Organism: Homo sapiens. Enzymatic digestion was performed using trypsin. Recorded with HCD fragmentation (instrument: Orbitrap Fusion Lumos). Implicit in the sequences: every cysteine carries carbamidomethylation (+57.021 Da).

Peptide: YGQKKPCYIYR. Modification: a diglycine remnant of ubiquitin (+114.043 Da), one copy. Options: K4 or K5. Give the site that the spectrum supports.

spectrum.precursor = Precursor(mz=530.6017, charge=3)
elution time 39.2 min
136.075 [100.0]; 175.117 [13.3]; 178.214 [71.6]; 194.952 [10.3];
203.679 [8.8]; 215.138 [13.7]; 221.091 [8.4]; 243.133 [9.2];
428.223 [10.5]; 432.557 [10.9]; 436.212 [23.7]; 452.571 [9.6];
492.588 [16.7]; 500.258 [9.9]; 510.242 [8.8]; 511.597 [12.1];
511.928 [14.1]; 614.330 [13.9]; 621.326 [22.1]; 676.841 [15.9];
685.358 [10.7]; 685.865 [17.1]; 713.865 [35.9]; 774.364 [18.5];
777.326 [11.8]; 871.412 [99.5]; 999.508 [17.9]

YGQK[GG]KPCYIYR, modified at K4. When tested against y7^2 at 500.258 and y7 at 999.508, the placement at K4 holds and the placement at K5 does not.

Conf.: 0.98
Fragment annotation:
- imm. Y, 136.075
- y1, 175.117
- b2, 221.091
- int. GQK[GG], 428.223
- y6^2, 436.212
- y7^2, 500.258
- y4, 614.330
- y8^2, 621.326
- y9-NH3^2, 676.841
- y9^2, 685.358
- y9^2+i, 685.865
- y10^2, 713.865
- y5, 774.364
- y6, 871.412
- y7, 999.508